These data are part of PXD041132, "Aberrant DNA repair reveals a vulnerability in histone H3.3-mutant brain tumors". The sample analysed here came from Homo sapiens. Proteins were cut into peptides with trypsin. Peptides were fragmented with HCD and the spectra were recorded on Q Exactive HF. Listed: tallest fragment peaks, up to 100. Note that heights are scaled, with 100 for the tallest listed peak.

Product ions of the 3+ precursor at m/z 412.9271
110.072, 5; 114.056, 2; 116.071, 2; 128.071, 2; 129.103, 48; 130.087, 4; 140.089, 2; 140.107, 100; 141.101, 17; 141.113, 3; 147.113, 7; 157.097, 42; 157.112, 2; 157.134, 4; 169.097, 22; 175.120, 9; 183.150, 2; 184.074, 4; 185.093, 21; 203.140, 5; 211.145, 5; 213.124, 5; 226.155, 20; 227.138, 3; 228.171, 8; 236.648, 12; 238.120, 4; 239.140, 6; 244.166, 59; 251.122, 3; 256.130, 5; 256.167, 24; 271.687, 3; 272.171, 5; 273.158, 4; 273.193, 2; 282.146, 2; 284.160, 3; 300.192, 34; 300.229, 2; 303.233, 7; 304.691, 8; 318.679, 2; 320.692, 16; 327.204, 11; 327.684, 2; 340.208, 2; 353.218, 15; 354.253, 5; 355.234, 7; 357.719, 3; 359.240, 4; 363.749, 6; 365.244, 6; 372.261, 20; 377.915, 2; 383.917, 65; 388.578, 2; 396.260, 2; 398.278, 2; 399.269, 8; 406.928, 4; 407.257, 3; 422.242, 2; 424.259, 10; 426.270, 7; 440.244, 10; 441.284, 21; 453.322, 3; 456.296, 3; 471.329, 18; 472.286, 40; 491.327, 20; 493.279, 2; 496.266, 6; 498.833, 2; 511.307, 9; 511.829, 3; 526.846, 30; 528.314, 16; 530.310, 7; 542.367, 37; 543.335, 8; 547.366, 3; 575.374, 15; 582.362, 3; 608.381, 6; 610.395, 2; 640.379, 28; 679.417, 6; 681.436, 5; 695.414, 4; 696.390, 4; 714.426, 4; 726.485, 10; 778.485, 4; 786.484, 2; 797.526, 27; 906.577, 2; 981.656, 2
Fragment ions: 383.917 y10+++, 244.166 y2, 129.103 y1-H2O, 157.097 a2, 542.367 y5, 526.846 y9++, 797.526 y7, 185.093 b2, 372.261 y3, 226.155 y2-H2O, 491.327 y8++, 471.329 y4, 575.374 y10++, 353.218 internal PAK(prop), 327.204 internal AK(prop)A, 726.485 y6, 424.259 b8-H2O++, 399.269 y7++, 147.113 y1, 355.234 y3-NH3, 426.270 internal AK(prop)AV, 363.749 y6++, 608.381 internal PAK(prop)AK(prop), 679.417 internal PAK(prop)AK(prop)A, 256.130 b3, 354.253 y3-H2O, 238.120 b3-H2O, 130.087 y1-NH3, 406.928 prec-H2O+++, 695.414 b6, 271.687 y5++, 407.257 prec-NH3+++, 453.322 y4-H2O, 227.138 y2-NH3, 396.260 internal AVKP, 981.656 y8, 422.242 b4-H2O, 493.279 b5-H2O
Peptide candidates:
- SPAK(prop)AK(prop)AVKPK (probable, 90%)
Mods: propionylation on K4 and propionylation on K6
Formula: C57H101N15O15
Precursor error: -0.6 ppm
Order not shown by the fragments: none